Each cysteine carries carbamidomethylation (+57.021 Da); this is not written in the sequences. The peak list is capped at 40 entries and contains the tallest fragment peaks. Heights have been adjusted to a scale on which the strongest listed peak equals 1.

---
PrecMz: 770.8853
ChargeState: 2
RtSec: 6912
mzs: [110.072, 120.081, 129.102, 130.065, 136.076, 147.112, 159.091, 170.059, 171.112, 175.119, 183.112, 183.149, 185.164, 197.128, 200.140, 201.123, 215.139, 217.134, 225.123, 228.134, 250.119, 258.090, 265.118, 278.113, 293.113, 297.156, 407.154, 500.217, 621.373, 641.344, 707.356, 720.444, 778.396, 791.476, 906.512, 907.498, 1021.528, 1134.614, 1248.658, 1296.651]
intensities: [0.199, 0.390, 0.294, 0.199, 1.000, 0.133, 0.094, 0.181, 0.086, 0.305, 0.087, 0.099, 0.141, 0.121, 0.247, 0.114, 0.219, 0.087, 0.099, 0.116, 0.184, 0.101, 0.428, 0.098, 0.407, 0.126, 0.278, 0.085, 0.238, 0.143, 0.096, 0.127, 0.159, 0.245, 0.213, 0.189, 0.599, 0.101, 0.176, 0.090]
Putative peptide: YENIDDAVSFLVR, 99%
PTMs: none | Calculated monoisotopic mass: 1539.7569 Da | Precursor mass error: -0.6 ppm | Cleavages seen: 8 of 12 | Protein match: Chlororespiratory reduction 7 (LOC100801516, K7MW87) | Location: 118-130 | Order not shown by the fragments: Y1-E2, S9-V12
Annotated peaks: 175.119 (y1), 621.373 (y5), 720.444 (y6), 791.476 (y7), 906.512 (y8), 1021.528 (y9), 1134.614 (y10), 1248.658 (y11), 293.113 (b2), 407.154 (b3), 265.118 (a2), 171.112 (internal-AV), 200.140 (internal-NI-CO), 228.134 (internal-NI), 120.081 (immonium F), 136.076 (immonium Y)

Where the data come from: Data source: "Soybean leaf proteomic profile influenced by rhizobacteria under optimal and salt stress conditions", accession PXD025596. The sample was prepared from Glycine max. Enzymatic digestion was performed using trypsin. MS used: Q Exactive HF.